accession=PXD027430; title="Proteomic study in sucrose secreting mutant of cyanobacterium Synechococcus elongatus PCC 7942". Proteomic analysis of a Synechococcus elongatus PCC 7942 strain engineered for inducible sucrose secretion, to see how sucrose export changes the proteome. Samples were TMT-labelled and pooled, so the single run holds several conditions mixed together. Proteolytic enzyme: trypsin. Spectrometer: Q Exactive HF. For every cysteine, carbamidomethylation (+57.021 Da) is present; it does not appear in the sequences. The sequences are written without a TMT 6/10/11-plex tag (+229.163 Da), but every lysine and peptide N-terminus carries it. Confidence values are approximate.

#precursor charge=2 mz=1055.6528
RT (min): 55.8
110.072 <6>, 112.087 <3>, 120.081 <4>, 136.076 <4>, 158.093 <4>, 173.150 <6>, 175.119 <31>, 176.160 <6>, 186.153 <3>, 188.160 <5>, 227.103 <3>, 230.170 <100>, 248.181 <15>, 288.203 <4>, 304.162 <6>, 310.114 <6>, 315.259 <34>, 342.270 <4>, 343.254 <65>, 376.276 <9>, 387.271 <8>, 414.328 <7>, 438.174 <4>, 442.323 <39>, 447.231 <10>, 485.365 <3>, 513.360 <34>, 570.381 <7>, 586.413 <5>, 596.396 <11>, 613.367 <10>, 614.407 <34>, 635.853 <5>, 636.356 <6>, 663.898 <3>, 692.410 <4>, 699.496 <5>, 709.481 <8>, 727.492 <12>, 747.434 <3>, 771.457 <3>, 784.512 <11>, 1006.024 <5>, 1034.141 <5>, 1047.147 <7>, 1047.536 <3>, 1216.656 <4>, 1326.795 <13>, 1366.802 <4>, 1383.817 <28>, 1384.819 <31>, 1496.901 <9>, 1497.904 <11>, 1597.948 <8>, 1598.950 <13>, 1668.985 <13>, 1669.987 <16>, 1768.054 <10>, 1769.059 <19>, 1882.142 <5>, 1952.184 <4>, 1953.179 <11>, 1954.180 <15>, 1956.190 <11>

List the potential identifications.
1. IVATIGPATSKPEVLR (prob. 0.99)

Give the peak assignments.
y1 175.119, y2 288.203, y3 387.271, y5 613.367, y10 1326.795, y10 2+ 663.898, y11 1383.817, y11 2+ 692.410, y12 1496.901, y13 1597.948, y14 1668.985, y15 1768.054, b1 343.254, b2 442.323, b3 513.360, b4 614.407, b5 727.492, b6 784.512, y1-NH3 158.093, y11-NH3 1366.802, b4-H2O 596.396, b5-H2O 709.481, a1 315.259, a2 414.328, a3 485.365, a4 586.413, a5 699.496, precursor-NH3 2+ 1047.147, internal PE 227.103, imm(R-NH3) 112.087, whole tag 230.170, y11 13C 1384.819, y12 13C 1497.904, y13 13C 1598.950, y14 13C 1669.987, y15 13C 1769.059

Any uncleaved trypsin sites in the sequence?
Count: 0.

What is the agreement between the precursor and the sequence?
Expected m/z 1055.6536; deviation -0.8 ppm.

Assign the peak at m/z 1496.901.
m/z 1496.901 represents y12, namely the last 12 residues (IGPATSKPEVLR), charge 1+.